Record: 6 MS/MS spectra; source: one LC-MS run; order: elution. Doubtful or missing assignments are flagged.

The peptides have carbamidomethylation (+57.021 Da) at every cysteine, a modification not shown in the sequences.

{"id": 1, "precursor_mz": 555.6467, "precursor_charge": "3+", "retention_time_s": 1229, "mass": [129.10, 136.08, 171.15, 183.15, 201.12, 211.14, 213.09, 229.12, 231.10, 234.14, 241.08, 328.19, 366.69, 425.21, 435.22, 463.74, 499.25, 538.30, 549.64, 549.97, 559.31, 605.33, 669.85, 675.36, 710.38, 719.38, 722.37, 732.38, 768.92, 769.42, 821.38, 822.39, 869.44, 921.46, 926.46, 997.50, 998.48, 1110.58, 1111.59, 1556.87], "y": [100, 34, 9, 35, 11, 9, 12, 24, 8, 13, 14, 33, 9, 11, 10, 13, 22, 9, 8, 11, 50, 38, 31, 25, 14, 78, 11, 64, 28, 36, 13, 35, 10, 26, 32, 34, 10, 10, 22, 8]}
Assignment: KVVEVLAGHGHLYSR (very high)
Identified fragments: 425.21 (y3+); 538.30 (y4+); 675.36 (y5+); 732.38 (y6+); 366.69 (y6++); 869.44 (y7+); 435.22 (y7++); 926.46 (y8+); 463.74 (y8++); 997.50 (y9+); 499.25 (y9++); 1110.58 (y10+); 605.33 (y11++); 669.85 (y12++); 719.38 (y13++); 768.92 (y14++); 710.38 (y13-H2O++); 211.14 (b2-NH3+); 549.64 (precursor-H2O+++); 549.97 (precursor-NH3+++); 201.12 (internal VE-CO); 229.12 (internal VE); 328.19 (internal VVE); 136.08 (immonium Y); 769.42 (y14++ M+1)

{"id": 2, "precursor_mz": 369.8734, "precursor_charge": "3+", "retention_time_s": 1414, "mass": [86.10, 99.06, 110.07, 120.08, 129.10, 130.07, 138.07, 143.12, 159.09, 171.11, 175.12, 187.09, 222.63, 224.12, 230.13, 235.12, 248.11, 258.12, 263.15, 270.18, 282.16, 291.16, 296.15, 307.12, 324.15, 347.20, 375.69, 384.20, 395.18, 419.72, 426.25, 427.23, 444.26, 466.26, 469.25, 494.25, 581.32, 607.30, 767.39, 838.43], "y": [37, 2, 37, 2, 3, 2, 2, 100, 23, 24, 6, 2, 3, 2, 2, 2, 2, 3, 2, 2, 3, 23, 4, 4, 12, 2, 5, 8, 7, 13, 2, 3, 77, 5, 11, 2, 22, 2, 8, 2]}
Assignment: GIVAWHPTAR (very high)
Identified fragments: 175.12 (y1+); 347.20 (y3+); 444.26 (y4+); 222.63 (y4++); 581.32 (y5+); 291.16 (y5++); 767.39 (y6+); 384.20 (y6++); 838.43 (y7+); 419.72 (y7++); 469.25 (y8++); 171.11 (b2+); 270.18 (b3+); 426.25 (y4-H2O+); 427.23 (y4-NH3+); 282.16 (y5-H2O++); 375.69 (y6-NH3++); 143.12 (a2+); 230.13 (internal AW-CO); 235.12 (internal HP); 258.12 (internal AW); 296.15 (internal WH-CO); 324.15 (internal WH); 395.18 (internal AWH); 494.25 (internal VAWH); 86.10 (immonium L/I); 110.07 (immonium H); 159.09 (immonium W)

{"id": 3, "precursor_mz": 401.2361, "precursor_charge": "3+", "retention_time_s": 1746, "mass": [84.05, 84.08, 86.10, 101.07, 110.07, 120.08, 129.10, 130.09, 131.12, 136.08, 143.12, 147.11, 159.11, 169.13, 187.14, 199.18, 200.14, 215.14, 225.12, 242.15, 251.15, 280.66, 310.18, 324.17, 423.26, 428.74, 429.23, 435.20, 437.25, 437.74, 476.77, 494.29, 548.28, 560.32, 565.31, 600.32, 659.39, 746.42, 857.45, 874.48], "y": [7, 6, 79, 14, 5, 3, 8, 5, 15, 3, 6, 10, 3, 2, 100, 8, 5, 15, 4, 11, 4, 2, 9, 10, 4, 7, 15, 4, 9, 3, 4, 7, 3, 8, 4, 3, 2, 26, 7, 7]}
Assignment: TLLQSVHIYK (very high)
Identified fragments: 147.11 (y1+); 310.18 (y2+); 423.26 (y3+); 560.32 (y4+); 280.66 (y4++); 659.39 (y5+); 746.42 (y6+); 874.48 (y7+); 437.74 (y7++); 494.29 (y8++); 215.14 (b2+); 129.10 (y1-H2O+); 130.09 (y1-NH3+); 857.45 (y7-NH3+); 428.74 (y7-H2O++); 429.23 (y7-NH3++); 187.14 (a2+); 242.15 (internal LQ); 251.15 (internal HI); 324.17 (internal SVH); 437.25 (internal SVHI); 84.05 (immonium Q-NH3); 84.08 (immonium K-NH3); 86.10 (immonium L/I); 101.07 (immonium Q); 110.07 (immonium H); 136.08 (immonium Y)

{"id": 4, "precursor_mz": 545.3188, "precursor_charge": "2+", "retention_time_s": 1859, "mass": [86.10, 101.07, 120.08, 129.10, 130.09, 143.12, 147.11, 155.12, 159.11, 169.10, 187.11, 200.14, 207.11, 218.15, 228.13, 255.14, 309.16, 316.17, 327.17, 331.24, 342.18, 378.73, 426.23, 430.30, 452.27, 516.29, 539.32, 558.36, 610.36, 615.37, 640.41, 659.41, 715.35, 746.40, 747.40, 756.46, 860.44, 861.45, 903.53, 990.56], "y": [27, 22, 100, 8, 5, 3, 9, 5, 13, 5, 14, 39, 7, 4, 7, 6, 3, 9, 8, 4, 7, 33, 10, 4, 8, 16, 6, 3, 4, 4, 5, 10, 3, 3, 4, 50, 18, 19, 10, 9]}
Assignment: VSFPTQVLAK (very high)
Identified fragments: 147.11 (y1+); 218.15 (y2+); 331.24 (y3+); 430.30 (y4+); 558.36 (y5+); 659.41 (y6+); 756.46 (y7+); 378.73 (y7++); 903.53 (y8+); 452.27 (y8++); 990.56 (y9+); 187.11 (b2+); 129.10 (y1-H2O+); 130.09 (y1-NH3+); 200.14 (y2-H2O+); 169.10 (b2-H2O+); 316.17 (b3-H2O+); 159.11 (a2+); 228.13 (internal QV); 309.16 (internal PTQ-H2O); 327.17 (internal PTQ); 426.23 (internal PTQV); 539.32 (internal PTQVL); 610.36 (internal PTQVLA); 86.10 (immonium L/I); 101.07 (immonium Q); 120.08 (immonium F)

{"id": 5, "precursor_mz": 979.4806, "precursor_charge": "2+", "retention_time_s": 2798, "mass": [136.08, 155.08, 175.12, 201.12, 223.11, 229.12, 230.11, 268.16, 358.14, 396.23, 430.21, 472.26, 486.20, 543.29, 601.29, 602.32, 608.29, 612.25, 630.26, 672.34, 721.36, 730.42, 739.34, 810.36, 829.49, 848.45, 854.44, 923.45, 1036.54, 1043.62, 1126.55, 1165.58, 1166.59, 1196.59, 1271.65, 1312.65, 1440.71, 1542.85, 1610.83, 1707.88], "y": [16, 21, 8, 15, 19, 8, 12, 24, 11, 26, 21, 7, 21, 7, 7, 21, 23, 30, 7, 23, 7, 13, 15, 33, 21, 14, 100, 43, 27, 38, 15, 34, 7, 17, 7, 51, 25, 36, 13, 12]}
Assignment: SYPGLQFEIIAMSTTGDK (very high)
Identified fragments: 608.29 (y6+); 739.34 (y7+); 810.36 (y8+); 923.45 (y9+); 1036.54 (y10+); 1165.58 (y11+); 1312.65 (y12+); 1440.71 (y13+); 1610.83 (y15+); 1707.88 (y16+); 854.44 (y16++); 223.11 (a2+); 155.08 (internal PG); 268.16 (internal PGL); 396.23 (internal PGLQ); 543.29 (internal PGLQF); 672.34 (internal PGLQFE); 136.08 (immonium Y)

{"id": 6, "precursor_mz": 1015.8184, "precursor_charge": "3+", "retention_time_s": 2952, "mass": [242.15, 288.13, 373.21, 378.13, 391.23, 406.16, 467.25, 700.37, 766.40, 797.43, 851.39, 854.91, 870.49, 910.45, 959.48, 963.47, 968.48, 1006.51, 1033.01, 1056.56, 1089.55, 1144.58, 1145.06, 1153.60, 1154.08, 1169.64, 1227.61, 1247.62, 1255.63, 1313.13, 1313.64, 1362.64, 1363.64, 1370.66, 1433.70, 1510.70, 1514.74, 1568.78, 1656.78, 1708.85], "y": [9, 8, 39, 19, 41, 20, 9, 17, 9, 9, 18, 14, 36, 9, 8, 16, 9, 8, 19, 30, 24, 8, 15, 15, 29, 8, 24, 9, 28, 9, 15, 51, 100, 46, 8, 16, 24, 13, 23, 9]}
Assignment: GTFNDGFQ[Deamidated]IEVQGHTDELWGLATHPFK (moderate); else GTFN[Deamidated]DGFQIEVQGHTDELWGLATHPFK (very low)
Identified fragments for the leading candidate: 391.23 (y3+); 700.37 (y6+); 870.49 (y8+); 1056.56 (y9+); 1169.64 (y10+); 1514.74 (y13+); 1708.85 (y15+); 854.91 (y15++); 968.48 (y17++); 1033.01 (y18++); 1089.55 (y19++); 1154.08 (y20++); 1227.61 (y21++); 1313.64 (y23++); 1370.66 (y24++); 910.45 (y16-NH3++); 959.48 (y17-H2O++); 1145.06 (y20-H2O++); 1247.62 (y22-NH3++); 288.13 (b3-H2O+); 242.15 (internal GLA)

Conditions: The biological source of the sample is Homo sapiens. Fragmentation = HCD.